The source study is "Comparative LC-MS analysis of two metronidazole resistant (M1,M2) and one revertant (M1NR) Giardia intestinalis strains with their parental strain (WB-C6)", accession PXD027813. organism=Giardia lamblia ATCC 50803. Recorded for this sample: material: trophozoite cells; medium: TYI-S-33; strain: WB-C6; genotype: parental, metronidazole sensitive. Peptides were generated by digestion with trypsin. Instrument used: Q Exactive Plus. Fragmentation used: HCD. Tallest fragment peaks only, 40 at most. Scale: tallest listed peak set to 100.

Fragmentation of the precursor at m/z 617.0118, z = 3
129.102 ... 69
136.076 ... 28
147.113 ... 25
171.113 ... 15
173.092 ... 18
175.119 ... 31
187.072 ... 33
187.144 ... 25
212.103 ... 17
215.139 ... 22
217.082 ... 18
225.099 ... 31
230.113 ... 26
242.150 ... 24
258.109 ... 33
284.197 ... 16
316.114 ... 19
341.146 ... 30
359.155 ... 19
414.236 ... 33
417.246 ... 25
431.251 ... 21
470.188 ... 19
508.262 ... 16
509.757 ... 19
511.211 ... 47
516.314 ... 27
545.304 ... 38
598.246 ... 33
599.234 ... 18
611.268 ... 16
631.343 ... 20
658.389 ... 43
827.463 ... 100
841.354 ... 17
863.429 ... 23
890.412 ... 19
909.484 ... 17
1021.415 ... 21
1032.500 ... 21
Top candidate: TVHAVTATQLPVDGPSKK (90%)
Calculated mass: 1848.0105 Da
Peak identities: y1-H2O = 129.10 | y1 = 147.11 | y8²⁺ = 414.24 | y5 = 516.31 | y6 = 631.34 | y8 = 827.46 | b9 = 909.48